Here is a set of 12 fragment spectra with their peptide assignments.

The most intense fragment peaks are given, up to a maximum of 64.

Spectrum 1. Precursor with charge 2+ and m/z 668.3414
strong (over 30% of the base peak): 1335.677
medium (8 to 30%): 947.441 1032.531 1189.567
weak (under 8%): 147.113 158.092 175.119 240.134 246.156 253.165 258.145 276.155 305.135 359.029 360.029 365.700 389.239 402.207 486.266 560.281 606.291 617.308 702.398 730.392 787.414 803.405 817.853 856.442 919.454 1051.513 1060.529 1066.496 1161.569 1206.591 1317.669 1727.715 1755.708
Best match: IRSEMIGC[+57.0215]IEK (very high, 99%)
Ions assigned: 147.113 y1, 253.165 b2-17, 258.145 y2-18, 276.155 y2, 365.700 b6^2, 389.239 y3, 486.266 b4, 606.291 y5, 617.308 b5, 702.398 a6, 730.392 b6, 787.414 b7, 919.454 a8, 947.441 b8, 1032.531 a9, 1060.529 b9, 1066.496 y9, 1161.569 a10, 1189.567 b10, 1335.677 prec

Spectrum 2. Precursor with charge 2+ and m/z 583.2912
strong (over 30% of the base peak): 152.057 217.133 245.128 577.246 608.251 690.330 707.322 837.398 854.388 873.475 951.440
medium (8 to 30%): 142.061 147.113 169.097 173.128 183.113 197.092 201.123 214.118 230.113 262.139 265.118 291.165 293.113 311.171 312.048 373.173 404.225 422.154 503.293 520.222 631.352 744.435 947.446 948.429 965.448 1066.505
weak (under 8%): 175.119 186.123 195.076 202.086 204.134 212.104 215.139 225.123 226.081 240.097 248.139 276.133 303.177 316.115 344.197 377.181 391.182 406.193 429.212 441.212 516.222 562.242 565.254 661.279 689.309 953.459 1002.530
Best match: VTQFLGEEDK (very high, 99%)
Ions assigned: 147.113 y1, 173.128 a2, 183.113 b2-18, 201.123 b2, 262.139 y2, 311.171 b3-18, 316.115 int(GEE), 373.173 y3-18, 377.181 int(TQF), 391.182 y3, 520.222 y4, 577.246 y5, 690.330 y6, 837.398 y7, 947.446 y8-18, 948.429 y8-17, 965.448 y8, 1066.505 y9

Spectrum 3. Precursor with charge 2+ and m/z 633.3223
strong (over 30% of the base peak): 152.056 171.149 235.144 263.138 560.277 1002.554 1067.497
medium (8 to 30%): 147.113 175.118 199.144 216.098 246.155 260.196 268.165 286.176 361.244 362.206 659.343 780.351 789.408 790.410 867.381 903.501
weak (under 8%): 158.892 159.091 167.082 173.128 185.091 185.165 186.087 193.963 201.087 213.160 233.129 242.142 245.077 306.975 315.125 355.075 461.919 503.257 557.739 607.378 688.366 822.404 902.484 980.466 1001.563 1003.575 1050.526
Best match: VVSLSGANDFEK (high, 90%)
Ions assigned: 147.113 y1, 171.149 a2, 199.144 b2, 216.098 int(SGA), 268.165 b3-18, 286.176 b3, 780.351 y7, 867.381 y8, 980.466 y9, 1067.497 y10

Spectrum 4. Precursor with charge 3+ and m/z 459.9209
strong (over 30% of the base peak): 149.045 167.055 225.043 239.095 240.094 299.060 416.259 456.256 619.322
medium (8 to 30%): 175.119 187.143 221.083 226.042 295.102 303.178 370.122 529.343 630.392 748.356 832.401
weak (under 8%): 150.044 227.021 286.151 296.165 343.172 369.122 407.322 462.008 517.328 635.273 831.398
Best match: ARDLYETLLQR (very high, 99%)
Ions assigned: 175.119 y1, 286.151 y2-17, 303.178 y2, 343.172 b3, 416.259 y3, 456.256 b4, 529.343 y4, 619.322 b5, 630.392 y5, 748.356 b6, 831.398 b7-18

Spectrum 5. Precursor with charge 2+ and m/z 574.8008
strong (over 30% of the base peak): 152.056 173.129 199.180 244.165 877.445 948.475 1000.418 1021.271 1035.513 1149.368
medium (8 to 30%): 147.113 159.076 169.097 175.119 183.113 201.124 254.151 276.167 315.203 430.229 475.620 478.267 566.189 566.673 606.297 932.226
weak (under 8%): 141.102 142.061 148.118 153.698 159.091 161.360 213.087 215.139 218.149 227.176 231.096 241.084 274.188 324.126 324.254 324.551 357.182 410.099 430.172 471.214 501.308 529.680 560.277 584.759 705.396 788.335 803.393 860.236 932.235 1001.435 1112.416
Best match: ISAGDGGIYAPK (very high, 99%)
Ions assigned: 147.113 y1, 148.118 y1 M+1, 173.129 a2, 183.113 b2-18, 201.124 b2, 244.165 y2, 254.151 b3-18, 315.203 y3, 478.267 y4, 705.396 y7, 803.393 y8-17, 877.445 y9, 948.475 y10, 1035.513 y11

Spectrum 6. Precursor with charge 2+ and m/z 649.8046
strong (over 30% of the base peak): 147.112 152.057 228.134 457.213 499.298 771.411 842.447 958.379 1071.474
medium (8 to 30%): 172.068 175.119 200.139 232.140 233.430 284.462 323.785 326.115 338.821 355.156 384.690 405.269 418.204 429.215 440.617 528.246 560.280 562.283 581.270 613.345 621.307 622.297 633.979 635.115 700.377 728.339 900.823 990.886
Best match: LNLDDFYGEGR (very high, 99%)
Ions assigned: 175.119 y1, 200.139 a2, 228.134 b2, 232.140 y2, 418.204 y4, 581.270 y5, 728.339 y6, 958.379 y8, 1071.474 y9

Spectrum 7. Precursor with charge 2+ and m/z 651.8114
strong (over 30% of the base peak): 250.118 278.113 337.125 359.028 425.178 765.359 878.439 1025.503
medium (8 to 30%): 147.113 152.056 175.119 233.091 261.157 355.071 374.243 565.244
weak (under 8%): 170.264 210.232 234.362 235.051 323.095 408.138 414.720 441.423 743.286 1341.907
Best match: NYFILSSGMDR (very high, 99%)
Ions assigned: 175.119 y1, 250.118 a2, 261.157 int(FI), 278.113 b2, 374.243 int(FIL), 425.178 b3, 565.244 y5, 765.359 y7, 878.439 y8, 1025.503 y9

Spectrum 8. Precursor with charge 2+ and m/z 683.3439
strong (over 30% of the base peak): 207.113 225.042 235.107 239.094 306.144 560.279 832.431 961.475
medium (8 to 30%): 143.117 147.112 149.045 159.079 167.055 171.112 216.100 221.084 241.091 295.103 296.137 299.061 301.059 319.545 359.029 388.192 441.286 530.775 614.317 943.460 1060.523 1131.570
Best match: YAAVEAFHTGTAK (very high, 99%)
Ions assigned: 143.117 int(AV-28), 147.112 y1, 171.112 int(AV), 207.113 a2, 235.107 b2, 296.137 int(HTG), 306.144 b3, 530.775 y10^2, 614.317 y6, 832.431 y8, 943.460 y9-18, 961.475 y9, 1060.523 y10, 1131.570 y11

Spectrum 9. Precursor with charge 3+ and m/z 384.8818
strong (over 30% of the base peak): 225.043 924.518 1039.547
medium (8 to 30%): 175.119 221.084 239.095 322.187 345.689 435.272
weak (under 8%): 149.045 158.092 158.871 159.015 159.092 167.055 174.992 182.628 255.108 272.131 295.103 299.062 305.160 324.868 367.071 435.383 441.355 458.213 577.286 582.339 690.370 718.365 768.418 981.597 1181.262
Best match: IDRWFLFR (very high, 99%)
Ions assigned: 158.092 y1-17, 159.092 imm(W), 175.119 y1, 305.160 y2-17, 322.187 y2, 435.272 y3, 458.213 int(DRW), 582.339 y4, 690.370 a5, 718.365 b5, 768.418 y5, 924.518 y6, 1039.547 y7

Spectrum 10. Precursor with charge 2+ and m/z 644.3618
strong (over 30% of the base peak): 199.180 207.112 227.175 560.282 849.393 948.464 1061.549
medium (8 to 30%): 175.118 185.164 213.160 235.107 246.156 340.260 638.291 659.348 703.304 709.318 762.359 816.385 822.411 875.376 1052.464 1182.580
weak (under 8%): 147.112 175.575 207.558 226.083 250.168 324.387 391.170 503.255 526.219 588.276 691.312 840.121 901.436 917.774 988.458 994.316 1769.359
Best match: LIIVSGNDEISK (high, 90%)
Ions assigned: 147.112 y1, 185.164 int(IV-28), 199.180 a2, 213.160 int(IV), 227.175 b2, 340.260 b3, 762.359 y7, 849.393 y8, 948.464 y9, 1061.549 y10

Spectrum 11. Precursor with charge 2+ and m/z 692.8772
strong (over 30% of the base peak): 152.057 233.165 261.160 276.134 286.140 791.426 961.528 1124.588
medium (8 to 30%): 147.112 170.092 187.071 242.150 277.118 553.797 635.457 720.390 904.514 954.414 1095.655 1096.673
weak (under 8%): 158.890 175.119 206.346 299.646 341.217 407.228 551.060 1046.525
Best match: FLYGLATNSTGIK (very high, 99%)
Ions assigned: 147.112 y1, 233.165 a2, 242.150 int(GLA), 261.160 b2, 553.797 y11-18^2, 720.390 y7, 791.426 y8, 904.514 y9, 961.528 y10, 1124.588 y11

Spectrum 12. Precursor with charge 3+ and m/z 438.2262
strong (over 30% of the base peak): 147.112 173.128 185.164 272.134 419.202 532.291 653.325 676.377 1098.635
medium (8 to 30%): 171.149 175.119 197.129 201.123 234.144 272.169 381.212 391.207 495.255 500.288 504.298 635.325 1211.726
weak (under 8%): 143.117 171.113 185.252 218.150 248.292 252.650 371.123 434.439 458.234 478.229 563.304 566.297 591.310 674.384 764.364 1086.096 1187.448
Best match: DRFLQSANFSK (very high, 99%)
Ions assigned: 147.112 y1, 234.144 y2, 272.134 b2, 381.212 y3, 391.207 a3, 419.202 b3, 478.229 y4-17, 495.255 y4, 532.291 b4, 566.297 y5, 653.325 y6, 764.364 y7-17

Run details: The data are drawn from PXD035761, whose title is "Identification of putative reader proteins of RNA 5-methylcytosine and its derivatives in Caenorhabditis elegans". Organism: Caenorhabditis elegans. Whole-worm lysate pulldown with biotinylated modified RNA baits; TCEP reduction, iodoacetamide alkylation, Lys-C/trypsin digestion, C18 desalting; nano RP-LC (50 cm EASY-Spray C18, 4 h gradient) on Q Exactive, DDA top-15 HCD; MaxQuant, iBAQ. The proteins had been digested by trypsin. The peptides were measured on Q Exactive. Note that fragments of known charge are reported as if singly charged.